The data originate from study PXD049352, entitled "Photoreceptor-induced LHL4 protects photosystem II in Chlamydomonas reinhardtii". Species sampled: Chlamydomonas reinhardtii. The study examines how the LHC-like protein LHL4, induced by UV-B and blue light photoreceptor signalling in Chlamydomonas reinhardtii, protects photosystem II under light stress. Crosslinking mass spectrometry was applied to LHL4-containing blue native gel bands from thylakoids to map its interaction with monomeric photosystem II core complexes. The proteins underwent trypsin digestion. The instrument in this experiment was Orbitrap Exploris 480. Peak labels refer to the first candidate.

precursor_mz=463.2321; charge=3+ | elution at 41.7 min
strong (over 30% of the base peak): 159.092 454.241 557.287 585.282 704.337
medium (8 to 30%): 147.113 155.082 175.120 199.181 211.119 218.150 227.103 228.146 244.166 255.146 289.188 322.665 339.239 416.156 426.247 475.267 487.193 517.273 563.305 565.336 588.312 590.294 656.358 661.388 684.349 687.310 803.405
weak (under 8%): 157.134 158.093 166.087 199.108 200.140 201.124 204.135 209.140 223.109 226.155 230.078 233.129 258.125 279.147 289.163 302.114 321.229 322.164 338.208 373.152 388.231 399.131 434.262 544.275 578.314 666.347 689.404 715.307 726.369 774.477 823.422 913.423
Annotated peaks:
ion	m/z
y1 +K	147.113
y2 +A	218.150
y3 +A	289.188
y4 +W	475.267
y5 +D	590.294
y6 +N	704.337
y7 +V	803.405
b2 +AR	228.146
b4 +PE	454.241
b5 +M	585.282
b6 +V	684.349
b8 +ND	913.423
y2-H2O	200.140
y2-NH3	201.124
y6-NH3	687.310
b2-NH3	211.119
a4	426.247
a5	557.287
a6	656.358
int. PE-CO	199.108
int. PE	227.103
int. ND	230.078
int. WA	258.125
int. DW	302.114
int. DWA	373.152
int. NDW	416.156
int. NDWA	487.193
imm W	159.092
Ranking:
1. ARPEMVNDWAAK (99%)
PTMs: none
Elemental formula: C60H94N18O18S
Precursor mass error: +2.2 ppm
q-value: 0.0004